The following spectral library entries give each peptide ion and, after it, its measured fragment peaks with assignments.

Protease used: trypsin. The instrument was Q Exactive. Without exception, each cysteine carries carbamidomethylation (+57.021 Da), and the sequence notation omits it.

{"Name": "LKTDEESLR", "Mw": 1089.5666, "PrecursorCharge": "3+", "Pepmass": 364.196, "masses": [84.045, 84.081, 86.097, 102.056, 129.103, 130.050, 136.076, 147.113, 158.093, 171.077, 173.129, 175.119, 201.124, 217.082, 219.113, 234.145, 242.186, 267.116, 271.177, 288.203, 309.182, 345.177, 346.126, 375.236, 434.261, 458.261, 474.220, 486.267, 504.278, 565.302, 597.299, 615.310, 633.321, 712.324, 730.339, 748.348, 831.382, 849.394, 941.471, 959.482], "heights": [31, 76, 100, 44, 62, 6, 22, 8, 9, 5, 15, 47, 6, 11, 14, 14, 7, 8, 5, 28, 5, 11, 6, 93, 9, 7, 8, 24, 38, 11, 17, 27, 16, 6, 9, 12, 16, 33, 5, 14], "annotation": ["immonium E-H2O", "immonium K-NH3", "immonium L/I", "immonium E", "", "", "", "", "y1-NH3", "", "int. SL-CO", "y1", "int. SL", "int. TD", "", "", "b2", "", "y2-NH3", "y2", "", "int. KTD", "int. TDE", "y3", "", "b4", "int. KTDE", "y4-H2O", "y4", "", "", "y5-H2O", "y5", "", "y6-H2O", "y6", "y7-H2O", "y7", "", "y8-H2O"]}
Estimated probability: 99%

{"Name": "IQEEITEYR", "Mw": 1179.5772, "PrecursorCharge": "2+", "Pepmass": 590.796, "masses": [84.045, 84.081, 86.097, 101.071, 102.055, 129.102, 131.118, 136.076, 158.092, 175.119, 197.129, 208.097, 213.087, 215.139, 225.123, 231.098, 240.097, 241.082, 242.150, 258.109, 259.093, 321.156, 326.172, 338.182, 369.141, 370.124, 371.193, 387.151, 437.204, 455.213, 467.225, 551.245, 568.273, 681.356, 792.386, 810.400, 921.431, 939.442, 1049.478, 1067.498], "heights": [3, 2, 81, 3, 3, 3, 21, 3, 3, 10, 3, 5, 2, 2, 10, 3, 2, 5, 17, 3, 3, 6, 3, 28, 2, 3, 4, 3, 3, 3, 6, 4, 31, 26, 5, 32, 12, 100, 24, 11], "annotation": ["immonium E-H2O", "", "immonium L/I", "immonium Q", "immonium E", "", "", "immonium Y", "y1-NH3", "y1", "int. IT-H2O", "", "int. TE-H2O", "int. IT", "b2-NH3", "int. TE", "int. QE-H2O", "int. EE-H2O", "b2", "int. QE", "int. EE", "y2-NH3", "", "y2", "int. QEE-H2O", "", "b3", "int. QEE", "", "", "y3", "y4-NH3", "y4", "y5", "y6-H2O", "y6", "y7-H2O", "y7", "", "y8"]}
Estimated probability: 99%